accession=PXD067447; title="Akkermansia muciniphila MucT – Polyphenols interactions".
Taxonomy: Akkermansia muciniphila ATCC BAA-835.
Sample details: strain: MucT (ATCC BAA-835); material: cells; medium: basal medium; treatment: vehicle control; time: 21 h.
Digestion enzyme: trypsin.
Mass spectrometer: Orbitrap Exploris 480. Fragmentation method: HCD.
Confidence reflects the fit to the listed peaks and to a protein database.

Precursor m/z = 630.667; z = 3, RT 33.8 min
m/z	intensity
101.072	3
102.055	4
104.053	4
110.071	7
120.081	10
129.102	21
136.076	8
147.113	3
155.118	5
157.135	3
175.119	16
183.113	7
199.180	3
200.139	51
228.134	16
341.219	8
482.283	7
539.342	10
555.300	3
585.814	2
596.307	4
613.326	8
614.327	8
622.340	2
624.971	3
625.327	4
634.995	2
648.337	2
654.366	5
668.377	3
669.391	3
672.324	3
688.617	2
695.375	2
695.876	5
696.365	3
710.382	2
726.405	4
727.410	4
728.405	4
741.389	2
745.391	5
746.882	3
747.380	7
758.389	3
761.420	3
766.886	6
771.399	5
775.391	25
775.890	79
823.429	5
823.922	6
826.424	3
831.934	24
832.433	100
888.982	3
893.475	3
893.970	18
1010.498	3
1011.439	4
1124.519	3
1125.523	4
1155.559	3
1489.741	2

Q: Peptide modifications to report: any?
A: No.

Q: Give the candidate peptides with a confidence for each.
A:
1. NLLGCFLFRGDDVHKR (high)

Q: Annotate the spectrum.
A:
175.12 y1
539.34 y4
654.37 y5
826.42 y7
695.38 y11++
746.88 y12++
775.39 y13++
831.93 y14++
228.13 b2
341.22 b3
613.33 y10-NH3++
766.89 y13-NH3++
823.43 y14-NH3++
200.14 a2
110.07 H immonium
120.08 F immonium

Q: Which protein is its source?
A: ABC transporter related (Amuc_1027, B2UQW8), residues 426 to 441.

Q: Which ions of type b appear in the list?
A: b2 and b3.

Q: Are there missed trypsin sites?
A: The number of missed sites is 2: after R9 and K15.

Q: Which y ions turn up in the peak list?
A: y1, y4, y5, y7, y11, y12, y13 and y14.